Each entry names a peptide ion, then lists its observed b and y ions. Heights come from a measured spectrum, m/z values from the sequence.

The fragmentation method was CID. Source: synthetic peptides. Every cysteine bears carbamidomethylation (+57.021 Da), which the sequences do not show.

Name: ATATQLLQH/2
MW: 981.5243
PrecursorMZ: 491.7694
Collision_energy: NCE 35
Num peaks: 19
156.0768 12 y1
173.0921 24 b2
244.1292 2 b3
284.1353 20 y2
319.6847 3 y5(2+)
345.1768 20 b4
370.2085 9 y6(2+)
397.2194 100 y3
405.7271 67 y7(2+)
456.2509 23 y8(2+)
473.2354 52 b5
510.3035 59 y4
586.3195 34 b6
638.3621 48 y5
699.4036 25 b7
739.4097 65 y6
810.4468 95 y7
827.4622 16 b8
911.4945 1 y8

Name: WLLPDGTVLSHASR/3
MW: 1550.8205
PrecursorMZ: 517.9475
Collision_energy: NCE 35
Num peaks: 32
167.0977 1 y3(2+)
175.1190 1 y1
235.6271 1 y4(2+)
262.1510 1 y2
279.1432 1 y5(2+)
300.1707 19 b2
333.1881 1 y3
335.6852 1 y6(2+)
385.2194 1 y7(2+)
413.2547 10 b3
435.7432 2 y8(2+)
464.2540 7 y9(2+)
470.2470 1 y4
521.7675 1 y10(2+)
557.2791 2 y5
570.2938 81 y11(2+)
610.3271 1 b11(2+)
625.3344 1 b5
626.8359 100 y12(2+)
645.8457 1 b12(2+)
670.3631 1 y6
682.3559 1 b6
683.3779 12 y13(2+)
689.3617 1 b13(2+)
769.4315 1 y7
783.4036 1 b7
870.4792 1 y8
882.4720 1 b8
927.5007 1 y9
995.5560 1 b9
1042.5276 1 y10
1139.5803 1 y11

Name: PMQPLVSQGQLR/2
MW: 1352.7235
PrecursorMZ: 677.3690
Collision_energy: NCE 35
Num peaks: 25
229.1005 6 b2
288.2030 1 y2
357.1591 29 b3
394.2247 1 y7(2+)
416.2616 1 y3
450.7667 1 y8(2+)
454.2119 1 b4
473.2831 5 y4
499.2931 3 y9(2+)
563.3224 7 y10(2+)
567.2960 5 b5
601.3416 5 y5
628.8427 1 y11(2+)
666.3643 14 b6
688.3737 30 y6
753.3964 2 b7
787.4421 10 y7
881.4550 2 b8
900.5261 3 y8
938.4764 1 b9
997.5789 100 y9
1066.5350 1 b10
1125.6375 8 y10
1179.6190 2 b11
1256.6780 1 y11

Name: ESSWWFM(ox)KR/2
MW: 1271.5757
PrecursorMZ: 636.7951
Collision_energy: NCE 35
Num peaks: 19
217.0819 2 b2
299.1625 1 y4(2+)
303.2139 8 y2
304.1139 5 b3
392.2021 10 y5(2+)
450.2493 20 y3
485.2418 43 y6(2+)
490.1932 5 b4
528.7578 86 y7(2+)
572.2739 52 y8(2+)
597.3177 95 y4
676.2725 6 b5
783.3970 100 y5
823.3409 3 b6
969.4764 16 y6
970.3763 11 b7
1056.5084 7 y7
1098.4713 3 b8
1143.5404 1 y8

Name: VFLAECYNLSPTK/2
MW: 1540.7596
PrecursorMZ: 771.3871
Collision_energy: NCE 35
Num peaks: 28
247.1441 14 b2
248.1605 4 y2
330.1898 1 y6(2+)
345.2133 47 y3
360.2282 18 b3
431.2653 9 b4
432.2453 81 y4
491.7368 1 y8(2+)
545.3293 11 y5
556.2581 4 y9(2+)
560.3079 10 b5
591.7766 2 y10(2+)
648.3187 57 y11(2+)
659.3723 22 y6
720.3385 10 b6
721.8528 10 y12(2+)
822.4356 26 y7
883.4019 9 b7
982.4662 61 y8
997.4448 8 b8
1110.5288 65 b9
1111.5088 100 y9
1182.5459 68 y10
1197.5609 39 b10
1294.6136 1 b11
1295.6300 34 y11
1395.6613 5 b12
1442.6985 1 y12

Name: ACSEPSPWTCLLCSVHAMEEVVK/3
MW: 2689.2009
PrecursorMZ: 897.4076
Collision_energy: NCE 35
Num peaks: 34
302.1711 2 y5(2+)
319.1071 8 b3
345.2496 1 y3
403.2098 1 y7(2+)
448.1497 41 b4
471.7393 4 y8(2+)
474.2922 6 y4
521.2735 4 y9(2+)
545.2025 100 b5
564.7896 8 y10(2+)
603.3348 6 y5
632.2344 9 b6
644.8049 19 y11(2+)
701.3469 65 y12(2+)
805.4124 16 y7
837.9042 14 y14(2+)
888.4281 71 y15(2+)
915.3665 7 b8
942.4713 18 y8
978.9237 2 b17(2+)
1041.5398 31 y9
1044.4440 2 b18(2+)
1108.9652 4 b19(2+)
1128.5718 26 y10
1176.4448 4 b10
1288.6024 5 y11
1289.5289 8 b11
1310.0891 3 y22(2+)
1401.6865 4 y12
1402.6130 6 b12
1514.7705 3 y13
1562.6437 2 b13
1674.8011 1 y14
1748.7440 2 b15

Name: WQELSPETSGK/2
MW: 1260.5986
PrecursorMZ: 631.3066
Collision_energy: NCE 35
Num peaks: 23
204.1343 4 y2
261.1319 1 y5(2+)
291.1663 3 y3
309.6583 1 y6(2+)
315.1452 28 b2
353.1743 1 y7(2+)
392.2140 4 y4
444.1878 17 b3
474.2376 1 y9(2+)
521.2566 1 y5
538.2669 4 y10(2+)
557.2719 13 b4
618.3093 39 y6
644.3038 4 b5
705.3414 46 y7
741.3566 1 b6
818.4254 35 y8
870.3992 2 b7
947.4680 100 y9
971.4469 1 b8
1058.4789 9 b9
1075.5266 3 y10
1115.5004 1 b10

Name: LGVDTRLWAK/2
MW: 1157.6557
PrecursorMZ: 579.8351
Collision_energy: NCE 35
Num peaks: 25
171.1128 3 b2
218.1499 22 y2
270.1812 5 b3
321.6821 1 b6(2+)
337.2108 1 y5(2+)
378.2242 1 b7(2+)
385.2082 37 b4
387.7347 41 y6(2+)
404.2292 18 y3
445.2481 21 y7(2+)
471.2638 5 b8(2+)
486.2558 5 b5
494.7823 44 y8(2+)
506.7823 20 b9(2+)
517.3133 13 y4
523.2931 100 y9(2+)
642.3569 22 b6
673.4144 11 y5
755.4410 27 b7
774.4621 94 y6
889.4890 49 y7
941.5203 75 b8
988.5574 9 y8
1012.5574 97 b9
1045.5789 11 y9

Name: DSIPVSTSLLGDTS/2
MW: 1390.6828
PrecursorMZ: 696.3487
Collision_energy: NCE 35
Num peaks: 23
203.0663 4 b2
207.0975 2 y2
316.1503 18 b3
322.1245 5 y3
379.1460 17 y4
413.2031 5 b4
492.2300 25 y5
512.2715 50 b5
599.3035 27 b6
605.3141 15 y6
700.3512 4 b7
787.3832 15 b8
793.3938 33 y8
880.4258 93 y9
900.4673 18 b9
979.4942 7 y10
1013.5513 60 b10
1070.5729 12 b11
1076.5470 100 y11
1185.5997 12 b12
1189.6311 6 y12
1276.6631 1 y13
1286.6475 2 b13

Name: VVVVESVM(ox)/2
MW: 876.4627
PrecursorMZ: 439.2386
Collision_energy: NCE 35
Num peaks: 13
166.0532 48 y1
199.1441 31 b2
265.1216 13 y2
298.2125 26 b3
352.1537 89 y3
397.2809 66 b4
481.1963 100 y4
526.3235 99 b5
580.2647 31 y5
613.3555 15 b6
679.3331 62 y6
712.4240 40 b7
778.4015 1 y7

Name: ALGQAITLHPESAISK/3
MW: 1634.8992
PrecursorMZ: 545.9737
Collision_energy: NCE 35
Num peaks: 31
185.1284 6 b2
234.1448 1 y2
242.1499 1 b3
317.6740 1 y6(2+)
347.2289 1 y3
366.2003 1 y7(2+)
370.2085 4 b4
418.2660 1 y4
434.7298 5 y8(2+)
441.2456 3 b5
453.2638 1 b9(2+)
491.2718 2 y9(2+)
505.2980 1 y5
554.3297 1 b6
566.3115 1 b11(2+)
598.3377 16 y11(2+)
633.8563 14 y12(2+)
634.3406 12 y6
645.3461 1 b13(2+)
655.3774 1 b7
697.8856 6 y13(2+)
726.3963 100 y14(2+)
731.3934 4 y7
745.4041 1 b15(2+)
768.4614 1 b8
782.9383 1 y15(2+)
868.4523 1 y8
905.5203 1 b9
981.5364 1 y9
1082.5841 1 y10
1218.6477 1 b12

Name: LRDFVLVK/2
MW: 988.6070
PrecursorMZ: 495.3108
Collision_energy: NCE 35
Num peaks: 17
147.1128 10 y1
246.1812 17 y2
270.1924 4 b2
316.1818 1 b5(2+)
359.2653 23 y3
372.7238 4 b6(2+)
385.2194 12 b3
422.2580 1 b7(2+)
438.7687 1 y7(2+)
458.3337 1 y4
532.2878 2 b4
605.4021 11 y5
631.3562 30 b5
720.4291 10 y6
744.4403 100 b6
843.5087 97 b7
876.5302 1 y7